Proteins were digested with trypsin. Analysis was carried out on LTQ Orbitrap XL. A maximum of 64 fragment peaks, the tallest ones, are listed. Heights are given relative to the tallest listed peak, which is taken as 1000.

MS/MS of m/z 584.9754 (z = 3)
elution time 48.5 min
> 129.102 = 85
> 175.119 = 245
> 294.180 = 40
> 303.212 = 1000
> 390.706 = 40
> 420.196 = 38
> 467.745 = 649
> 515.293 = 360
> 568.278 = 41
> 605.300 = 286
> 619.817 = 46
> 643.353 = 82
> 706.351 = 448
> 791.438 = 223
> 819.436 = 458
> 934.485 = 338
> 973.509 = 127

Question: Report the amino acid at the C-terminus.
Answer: The residue is arginine (R).

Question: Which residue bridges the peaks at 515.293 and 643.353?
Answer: The residue mass of glutamine (Q) is 128.059, which matches the gap of 128.060.

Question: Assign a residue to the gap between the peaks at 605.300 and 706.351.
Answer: Spacing 101.051 -> threonine (T), residue mass 101.048.

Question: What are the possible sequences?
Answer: RIYGDTIPGHQPDKR (prob. 99%)

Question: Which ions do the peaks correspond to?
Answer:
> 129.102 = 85 [n/a]
> 175.119 = 245 [y1]
> 294.180 = 40 [n/a]
> 303.212 = 1000 [y2]
> 390.706 = 40 [y6(2+)]
> 420.196 = 38 [internal PGHQ]
> 467.745 = 649 [y8(2+)]
> 515.293 = 360 [y4]
> 568.278 = 41 [n/a]
> 605.300 = 286 [b5]
> 619.817 = 46 [b11(2+)]
> 643.353 = 82 [y5]
> 706.351 = 448 [b6]
> 791.438 = 223 [a7]
> 819.436 = 458 [b7]
> 934.485 = 338 [y8]
> 973.509 = 127 [b9]

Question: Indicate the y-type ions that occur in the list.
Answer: y1, y2, y4, y5, y6 and y8.

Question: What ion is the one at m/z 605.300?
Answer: m/z 605.300, ion b5, the first 5 residues (RIYGD), charge 1+.

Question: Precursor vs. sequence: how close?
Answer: The deviation from the calculated m/z of 584.9762 is -1.3 ppm.